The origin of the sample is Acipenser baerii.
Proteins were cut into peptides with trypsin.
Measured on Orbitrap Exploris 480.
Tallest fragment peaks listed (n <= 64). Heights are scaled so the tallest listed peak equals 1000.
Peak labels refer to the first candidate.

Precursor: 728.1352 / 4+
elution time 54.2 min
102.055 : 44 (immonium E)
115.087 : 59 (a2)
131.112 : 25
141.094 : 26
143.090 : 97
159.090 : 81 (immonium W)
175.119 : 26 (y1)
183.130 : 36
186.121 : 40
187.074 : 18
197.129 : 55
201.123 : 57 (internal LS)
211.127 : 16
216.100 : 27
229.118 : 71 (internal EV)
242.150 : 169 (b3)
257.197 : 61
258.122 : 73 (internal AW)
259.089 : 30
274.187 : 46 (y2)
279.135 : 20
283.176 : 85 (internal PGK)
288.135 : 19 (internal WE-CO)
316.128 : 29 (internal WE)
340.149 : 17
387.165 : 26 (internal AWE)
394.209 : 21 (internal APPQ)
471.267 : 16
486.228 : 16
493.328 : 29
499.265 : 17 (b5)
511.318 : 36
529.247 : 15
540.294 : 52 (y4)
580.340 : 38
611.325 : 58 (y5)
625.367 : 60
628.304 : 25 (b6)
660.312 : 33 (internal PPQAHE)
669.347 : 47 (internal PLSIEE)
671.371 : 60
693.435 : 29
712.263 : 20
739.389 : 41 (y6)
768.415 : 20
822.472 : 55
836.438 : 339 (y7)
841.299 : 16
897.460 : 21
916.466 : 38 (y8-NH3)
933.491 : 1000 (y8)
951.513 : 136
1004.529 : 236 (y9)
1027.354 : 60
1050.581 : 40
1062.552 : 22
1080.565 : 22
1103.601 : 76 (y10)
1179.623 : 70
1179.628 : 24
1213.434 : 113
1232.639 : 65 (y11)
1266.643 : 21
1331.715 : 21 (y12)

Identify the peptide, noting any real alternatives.
AAVAWEPGKPLSIEEVEVAPPQAHEVR (confidence 0.99)

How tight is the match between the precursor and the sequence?
Theoretical m/z 728.1344; mass error +1.2 ppm.